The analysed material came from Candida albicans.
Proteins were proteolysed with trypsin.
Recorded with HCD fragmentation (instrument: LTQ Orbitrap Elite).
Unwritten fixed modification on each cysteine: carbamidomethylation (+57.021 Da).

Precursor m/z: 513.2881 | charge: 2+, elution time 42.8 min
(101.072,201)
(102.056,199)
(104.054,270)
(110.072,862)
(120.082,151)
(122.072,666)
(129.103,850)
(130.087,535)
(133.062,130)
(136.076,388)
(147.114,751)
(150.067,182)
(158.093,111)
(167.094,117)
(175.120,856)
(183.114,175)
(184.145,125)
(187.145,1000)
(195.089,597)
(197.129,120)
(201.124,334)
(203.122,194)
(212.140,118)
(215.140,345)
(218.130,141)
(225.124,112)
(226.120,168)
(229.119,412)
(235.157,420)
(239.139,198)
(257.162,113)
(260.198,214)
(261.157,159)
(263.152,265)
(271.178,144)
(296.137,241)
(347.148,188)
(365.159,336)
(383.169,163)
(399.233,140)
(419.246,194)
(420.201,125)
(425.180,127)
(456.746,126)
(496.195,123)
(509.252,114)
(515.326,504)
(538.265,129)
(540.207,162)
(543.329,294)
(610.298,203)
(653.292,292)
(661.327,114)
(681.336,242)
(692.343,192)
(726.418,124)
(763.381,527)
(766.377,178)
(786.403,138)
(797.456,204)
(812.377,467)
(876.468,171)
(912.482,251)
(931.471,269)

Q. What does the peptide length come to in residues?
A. The peptide has 9 residues.

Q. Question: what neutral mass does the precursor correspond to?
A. A neutral mass of 1024.562 Da follows from (m/z − 1.00728) × 2.

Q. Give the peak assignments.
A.
mz,ion
147.114,y1
260.198,y2
726.418,y6
797.456,y7
399.233,y7++
912.482,y8
456.746,y8++
229.119,b2
653.292,b6
766.377,b7
129.103,y1-H2O
130.087,y1-NH3
201.124,a2
296.137,int ASH
425.180,int ASHE
102.056,immonium E
110.072,immonium H

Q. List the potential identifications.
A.
1) LDASHELLK (99%)

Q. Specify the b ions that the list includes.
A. b2, b6 and b7.

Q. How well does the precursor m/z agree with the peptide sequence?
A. Error in ppm: +6.2 (calculated m/z 513.2849).